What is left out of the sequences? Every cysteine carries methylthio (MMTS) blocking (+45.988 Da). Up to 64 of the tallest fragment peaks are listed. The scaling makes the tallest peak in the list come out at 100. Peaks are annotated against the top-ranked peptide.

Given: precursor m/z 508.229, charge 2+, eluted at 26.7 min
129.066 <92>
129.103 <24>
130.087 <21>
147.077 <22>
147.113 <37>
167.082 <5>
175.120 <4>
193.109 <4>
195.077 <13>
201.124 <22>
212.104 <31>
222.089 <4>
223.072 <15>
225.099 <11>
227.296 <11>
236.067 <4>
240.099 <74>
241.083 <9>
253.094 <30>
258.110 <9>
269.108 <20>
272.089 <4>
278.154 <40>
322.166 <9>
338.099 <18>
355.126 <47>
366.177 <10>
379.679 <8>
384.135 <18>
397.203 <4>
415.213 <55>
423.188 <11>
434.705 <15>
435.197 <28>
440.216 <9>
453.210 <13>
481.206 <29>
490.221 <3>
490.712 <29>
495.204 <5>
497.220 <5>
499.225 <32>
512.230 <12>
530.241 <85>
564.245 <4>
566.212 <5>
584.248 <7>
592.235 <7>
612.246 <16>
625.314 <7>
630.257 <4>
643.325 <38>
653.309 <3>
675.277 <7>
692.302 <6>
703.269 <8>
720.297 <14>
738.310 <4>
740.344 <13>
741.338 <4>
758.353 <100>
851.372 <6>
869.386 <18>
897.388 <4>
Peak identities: y6 758.353, y4 530.241, b2-H2O 240.099, y3 415.213, b3-H2O 355.126, y2 278.154, y5 643.325, y1 147.113, precursor-H2O^2 499.225, internal DH 253.094, internal DIDH 481.206, y7-NH3^2 435.197, y1-H2O 129.103, y1-NH3 130.087, internal HM 269.108, internal DHM 384.135, y7-NH3 869.386, y7-H2O^2 434.705, b6-H2O 720.297, y6-H2O 740.344, y4-H2O 512.230, internal DH-CO 225.099, internal IDH 366.177, y5^2 322.166, b2-NH3 241.083, b2 258.110, y6^2 379.679, y5-H2O 625.314, internal IDHM 497.220, y3-H2O 397.203, b6 738.310
Possible identities:
1) EQDIDHMK (prob. 99%)
PTMs: none; Chemical formula: C41H66N12O16S; Monoisotopic mass: 1014.4440 Da; Neutral mass: 1014.443 Da; Peptide ends: one end was not made by the enzyme

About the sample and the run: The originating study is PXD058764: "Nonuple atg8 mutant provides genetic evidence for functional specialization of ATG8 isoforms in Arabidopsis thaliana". Sample from Arabidopsis thaliana. Recorded for this sample: strain: Col-0; material: seedlings, 7-day-old; extract: streptavidin pull-down of biotinylated proteins, on-bead trypsin digest. Protease: trypsin. These are HCD spectra acquired on Orbitrap Exploris 480.